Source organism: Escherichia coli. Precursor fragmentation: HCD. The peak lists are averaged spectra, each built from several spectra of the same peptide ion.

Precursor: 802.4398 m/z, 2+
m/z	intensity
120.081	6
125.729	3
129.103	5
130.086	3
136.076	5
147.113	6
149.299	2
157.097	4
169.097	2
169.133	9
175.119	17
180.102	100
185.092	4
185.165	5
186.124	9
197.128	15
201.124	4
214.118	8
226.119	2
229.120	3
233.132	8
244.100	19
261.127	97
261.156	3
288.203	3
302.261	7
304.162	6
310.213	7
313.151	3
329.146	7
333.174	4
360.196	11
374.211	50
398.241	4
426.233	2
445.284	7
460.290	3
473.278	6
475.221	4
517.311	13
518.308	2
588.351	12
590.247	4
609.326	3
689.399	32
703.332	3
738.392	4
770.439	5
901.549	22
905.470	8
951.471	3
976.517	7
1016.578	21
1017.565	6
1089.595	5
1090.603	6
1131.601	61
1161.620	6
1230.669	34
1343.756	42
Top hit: IM(+15.99)LVDDVITAGTAIR
Confidence: almost certain
Other possibilities: none
Modifications: oxidation on M2 | Elemental formula: C69H122N18O23S | Share of listed intensity explained: 63%
Fragment matches: y1 (175.119), b2-CH4SO (197.128), a2 (233.132), b2 (261.127), y2 (288.203), b3-CH4SO (310.213), int. M(+15.99)LV (360.196), b3 (374.211), a4 (445.284), y4 (460.290), b4 (473.278), int. M(+15.99)LVD (475.221), y5 (517.311), y5 isotope (518.308), y6 (588.351), y7 (689.399), b6 (703.332), p-CH4SO^2+ (770.439), y9 (901.549), y10 (1016.578), y10 isotope (1017.565), y11 (1131.601), y12 (1230.669), y13 (1343.756)